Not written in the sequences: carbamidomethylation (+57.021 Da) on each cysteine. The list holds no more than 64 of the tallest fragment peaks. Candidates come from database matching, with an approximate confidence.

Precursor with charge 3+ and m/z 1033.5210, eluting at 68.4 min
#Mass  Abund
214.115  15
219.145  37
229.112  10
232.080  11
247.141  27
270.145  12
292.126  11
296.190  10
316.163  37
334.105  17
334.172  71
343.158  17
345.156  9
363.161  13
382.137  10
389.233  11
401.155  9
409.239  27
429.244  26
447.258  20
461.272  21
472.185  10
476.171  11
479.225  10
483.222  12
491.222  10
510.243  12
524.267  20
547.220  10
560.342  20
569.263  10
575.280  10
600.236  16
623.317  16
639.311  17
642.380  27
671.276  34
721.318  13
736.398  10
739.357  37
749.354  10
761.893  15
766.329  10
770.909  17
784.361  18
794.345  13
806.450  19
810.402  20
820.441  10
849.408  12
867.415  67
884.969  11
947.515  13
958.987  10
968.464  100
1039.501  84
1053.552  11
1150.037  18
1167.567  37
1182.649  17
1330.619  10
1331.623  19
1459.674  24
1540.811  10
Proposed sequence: VFSLLLEHDKLMNVEYQATGATNDYVK
Conf.: high
Modifications: none | Elemental formula: C139H216N34O44S | Theoretical neutral mass: 3097.5430 Da | Explained intensity: 65% | Source protein: Major capsid protein (gp32, A9J7B7) | Residues: 204-230 | Neutral mass: 3097.541 Da | Residues the ladder does not order: V1-F2, L6-K10, L11-N13, T22-N23, Y25-K27
What each peak is:
y3 409.24
y4 524.27
y6 739.36
y7 810.40
y8 867.42
y9 968.46
y10 1039.50
y11 1167.57
y12 1330.62
y13 1459.67
b2 247.14
b3 334.17
b4 447.26
b5 560.34
b10 1182.65
b13 1540.81
b13 2+ 770.91
b14 2+ 820.44
b15 2+ 884.97
y8-H2O 849.41
y11-H2O 2+ 575.28
y13-H2O 2+ 721.32
b3-H2O 316.16
b4-H2O 429.24
b13-H2O 2+ 761.89
a2 219.15
YQ internal 292.13
NVE internal 343.16
MNV internal 345.16
YQA internal 363.16
FSLL internal 461.27

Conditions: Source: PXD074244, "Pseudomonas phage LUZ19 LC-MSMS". The sample under study is from Pseudomonas phage LUZ19. Protease for the digest: trypsin. The experiment used impact II as its mass spectrometer.